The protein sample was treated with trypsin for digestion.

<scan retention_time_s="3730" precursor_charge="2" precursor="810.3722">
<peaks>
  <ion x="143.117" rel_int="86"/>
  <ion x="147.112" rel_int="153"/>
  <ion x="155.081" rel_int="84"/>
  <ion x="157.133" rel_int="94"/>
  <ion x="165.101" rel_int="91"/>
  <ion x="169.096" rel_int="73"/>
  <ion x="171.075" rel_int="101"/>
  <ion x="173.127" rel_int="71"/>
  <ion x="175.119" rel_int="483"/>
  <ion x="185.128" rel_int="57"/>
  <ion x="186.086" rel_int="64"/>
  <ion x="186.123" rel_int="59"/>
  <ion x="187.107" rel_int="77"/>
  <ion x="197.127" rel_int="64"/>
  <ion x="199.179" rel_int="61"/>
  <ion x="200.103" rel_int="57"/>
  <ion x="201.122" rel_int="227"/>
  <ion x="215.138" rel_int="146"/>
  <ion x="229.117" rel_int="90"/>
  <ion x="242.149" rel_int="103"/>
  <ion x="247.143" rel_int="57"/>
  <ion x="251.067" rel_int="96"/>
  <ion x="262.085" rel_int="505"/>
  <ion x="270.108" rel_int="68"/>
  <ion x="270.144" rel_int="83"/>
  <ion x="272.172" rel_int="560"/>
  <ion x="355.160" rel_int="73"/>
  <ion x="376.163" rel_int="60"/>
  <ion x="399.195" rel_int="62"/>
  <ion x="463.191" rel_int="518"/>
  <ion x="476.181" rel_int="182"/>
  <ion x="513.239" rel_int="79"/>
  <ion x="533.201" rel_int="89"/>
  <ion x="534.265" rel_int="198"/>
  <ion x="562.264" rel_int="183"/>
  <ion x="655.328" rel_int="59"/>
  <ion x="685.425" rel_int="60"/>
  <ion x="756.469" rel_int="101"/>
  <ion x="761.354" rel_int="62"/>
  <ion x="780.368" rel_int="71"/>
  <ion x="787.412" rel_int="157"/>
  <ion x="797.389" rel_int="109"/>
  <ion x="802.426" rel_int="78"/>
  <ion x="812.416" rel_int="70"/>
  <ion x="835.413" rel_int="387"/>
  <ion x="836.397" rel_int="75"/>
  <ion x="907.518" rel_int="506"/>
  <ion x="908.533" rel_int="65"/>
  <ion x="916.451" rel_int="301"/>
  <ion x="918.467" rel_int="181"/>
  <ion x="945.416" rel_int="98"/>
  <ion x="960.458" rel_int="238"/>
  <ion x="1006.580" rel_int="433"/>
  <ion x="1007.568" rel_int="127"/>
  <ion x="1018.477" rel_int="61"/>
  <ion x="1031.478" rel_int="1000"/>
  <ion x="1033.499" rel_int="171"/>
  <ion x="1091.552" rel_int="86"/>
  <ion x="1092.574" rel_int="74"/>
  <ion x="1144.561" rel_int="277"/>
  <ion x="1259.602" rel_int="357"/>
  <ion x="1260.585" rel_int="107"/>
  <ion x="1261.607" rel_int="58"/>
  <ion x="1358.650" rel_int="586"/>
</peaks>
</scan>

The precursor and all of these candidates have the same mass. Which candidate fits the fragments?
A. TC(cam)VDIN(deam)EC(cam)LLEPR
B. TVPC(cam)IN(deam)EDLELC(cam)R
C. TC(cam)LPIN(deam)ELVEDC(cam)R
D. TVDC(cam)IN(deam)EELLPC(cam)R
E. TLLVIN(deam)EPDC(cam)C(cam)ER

Option A, TC(cam)VDIN(deam)EC(cam)LLEPR.

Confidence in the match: confident
Identified fragments:
175.119	y1
201.122	int DI-CO
229.117	int DI
262.085	b2
272.172	y2
476.181	b4
787.412	y6
916.451	y7
1031.478	y8
1144.561	y9
1259.602	y10
1358.650	y11